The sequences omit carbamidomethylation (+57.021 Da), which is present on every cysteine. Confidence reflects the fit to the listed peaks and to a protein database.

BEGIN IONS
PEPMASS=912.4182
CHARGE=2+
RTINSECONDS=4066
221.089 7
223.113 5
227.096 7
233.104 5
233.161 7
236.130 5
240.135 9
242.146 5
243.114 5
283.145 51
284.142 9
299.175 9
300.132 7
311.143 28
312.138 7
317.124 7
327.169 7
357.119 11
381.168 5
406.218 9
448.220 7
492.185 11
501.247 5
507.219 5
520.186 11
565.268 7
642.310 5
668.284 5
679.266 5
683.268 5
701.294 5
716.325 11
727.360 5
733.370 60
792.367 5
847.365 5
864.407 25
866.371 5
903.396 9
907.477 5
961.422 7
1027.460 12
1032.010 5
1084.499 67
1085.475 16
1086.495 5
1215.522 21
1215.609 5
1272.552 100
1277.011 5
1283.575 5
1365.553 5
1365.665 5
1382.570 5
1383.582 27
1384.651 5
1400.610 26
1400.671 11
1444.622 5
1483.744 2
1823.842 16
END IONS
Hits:
1. YFIQGMGYMPAASMTR | 99%
Modifications: none | Precursor mass error: +0.8 ppm | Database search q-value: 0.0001 | Order not shown by the fragments: Y1-F2, P10-A11, A12-R16
Marked peaks: 240.135 -> internal-PAA, 283.145 -> a2, 311.143 -> b2, 406.218 -> b3-H2O, 565.268 -> y5, 733.370 -> y7, 847.365 -> y8-NH3, 864.407 -> y8, 903.396 -> parent-H2O(2+), 1027.460 -> y9, 1084.499 -> y10, 1215.522 -> y11, 1272.552 -> y12, 1383.582 -> y13-NH3, 1400.610 -> y13

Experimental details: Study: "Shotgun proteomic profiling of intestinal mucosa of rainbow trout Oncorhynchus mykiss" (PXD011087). The sample material stems from Oncorhynchus mykiss. Posterior intestinal mucosa scraped, pooled from 3 fish, lysed in urea/thiourea/CHAPS buffer, FASP digestion with trypsin/Lys-C, iRT peptides spiked; microflow C18 LC on TripleTOF 5600+, information-dependent acquisition (Top-40) for library, SWATH for quantification. Enzyme used for proteolysis: trypsin. Mass spectrometer: TripleTOF 5600.